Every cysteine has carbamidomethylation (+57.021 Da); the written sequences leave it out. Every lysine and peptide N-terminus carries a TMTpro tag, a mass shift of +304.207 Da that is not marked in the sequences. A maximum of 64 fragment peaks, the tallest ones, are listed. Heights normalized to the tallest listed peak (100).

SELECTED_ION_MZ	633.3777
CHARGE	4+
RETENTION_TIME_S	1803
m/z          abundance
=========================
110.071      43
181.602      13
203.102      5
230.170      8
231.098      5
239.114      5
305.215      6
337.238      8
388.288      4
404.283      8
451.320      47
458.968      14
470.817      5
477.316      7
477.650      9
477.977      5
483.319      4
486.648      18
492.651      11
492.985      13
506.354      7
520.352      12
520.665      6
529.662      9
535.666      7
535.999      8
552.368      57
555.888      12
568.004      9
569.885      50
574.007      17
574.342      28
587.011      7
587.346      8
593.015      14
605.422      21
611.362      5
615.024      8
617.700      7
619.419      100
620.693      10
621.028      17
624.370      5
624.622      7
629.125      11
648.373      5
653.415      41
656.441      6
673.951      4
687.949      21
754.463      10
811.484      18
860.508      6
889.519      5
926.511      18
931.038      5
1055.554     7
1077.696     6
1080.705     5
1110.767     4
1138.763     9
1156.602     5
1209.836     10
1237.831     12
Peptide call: VLRPGLVVVHTEDGTTTK (99%)
Molecular formula: C100[13C]14H194N26[15N]4O33 | Monoisotopic mass: 2529.4776 Da | Precursor mass error: +1.6 ppm | Bonds covered: 14 of 17 | From protein: ATP synthase F(1) complex subunit delta, mitochondrial (Atp5f1d, Q9D3D9) | Protein positions: 79-96 | Species: Mus musculus | Neutral mass: 2529.482 Da | Residues the ladder does not order: L2-R3, P4-L6
Interpreted peaks:
451.320,y1
552.368,y2
653.415,y3
754.463,y4
811.484,y5
926.511,y6
1055.554,y7
1156.602,y8
404.283,b1
337.238,b3^2
470.817,b6^2
520.352,b7^2
1138.763,b8
569.885,b8^2
1237.831,b9
619.419,b9^2
687.949,b10^2
458.968,b10^3
492.651,b11^3
535.666,b12^3
860.508,b13^2
574.007,b13^3
593.015,b14^3
656.441,b3-NH3
1110.767,a8
1209.836,a9
629.125,prec-NH3^4
203.102,internal TT
231.098,internal TE
239.114,internal HT
110.071,immonium H
305.215,tag ion
492.985,b11^3 iso1
535.999,b12^3 iso1
574.342,b13^3 iso1

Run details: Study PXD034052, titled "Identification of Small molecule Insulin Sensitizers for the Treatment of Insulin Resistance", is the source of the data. Sample source (organism): Mus musculus. Sample details: multiplex: pooled TMTpro-16plex channels of mixed experimental conditions. The peptides result from digestion with trypsin. Spectra from Orbitrap Eclipse, fragmentation method HCD.